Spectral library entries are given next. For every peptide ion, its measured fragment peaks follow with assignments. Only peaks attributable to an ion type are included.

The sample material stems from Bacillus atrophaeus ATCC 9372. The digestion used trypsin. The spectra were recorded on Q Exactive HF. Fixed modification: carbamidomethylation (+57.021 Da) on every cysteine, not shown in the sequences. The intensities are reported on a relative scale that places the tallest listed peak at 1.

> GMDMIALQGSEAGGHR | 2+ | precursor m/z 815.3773
[161.074, 0.04] a2,
[175.119, 0.11] y1,
[189.068, 0.06] b2,
[247.074, 0.05] internal-MD,
[304.095, 0.51] b3,
[316.169, 0.05] internal-MIA,
[407.140, 0.07] a4,
[426.218, 0.08] y4,
[435.134, 0.19] b4,
[497.258, 0.15] y5,
[520.227, 0.10] a5,
[548.220, 0.09] b5,
[591.261, 0.05] a6,
[619.258, 0.13] b6,
[626.293, 0.05] y6,
[713.332, 0.15] y7,
[770.353, 0.75] y8,
[880.402, 0.09] y9-H2O,
[881.391, 0.17] y9-NH3,
[898.410, 0.65] y9,
[1011.494, 0.57] y10,
[1065.514, 0.08] y11-NH3,
[1082.531, 1.00] y11,
[1195.617, 0.18] y12
Probability: 0.99

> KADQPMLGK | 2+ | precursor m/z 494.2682
[70.065, 0.16] immonium P,
[84.081, 1.00] immonium K-NH3,
[86.097, 0.37] immonium L/I,
[129.102, 0.97] y1-H2O,
[130.085, 0.15] y1-NH3,
[147.113, 0.20] y1,
[204.133, 0.30] y2,
[485.752, 0.31] precursor-NH3^2,
[545.304, 0.15] y5,
[859.431, 0.15] y8
Probability: 0.99

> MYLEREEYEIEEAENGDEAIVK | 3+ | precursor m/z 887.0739
[215.139, 0.14] internal-LE-CO,
[243.134, 0.17] internal-LE,
[246.181, 0.18] y2,
[267.116, 0.25] a2,
[430.304, 0.14] y4,
[559.344, 0.21] y5,
[622.270, 0.16] b9^2,
[731.390, 0.34] y7,
[743.327, 0.15] b11^2,
[845.424, 0.35] y8,
[951.428, 0.23] b7,
[974.469, 0.37] y9,
[1045.510, 0.40] y10,
[1114.474, 0.26] b8,
[1174.537, 0.23] y11,
[1243.530, 1.00] b9,
[1356.602, 0.30] b10,
[1485.643, 0.21] b11
Probability: 0.99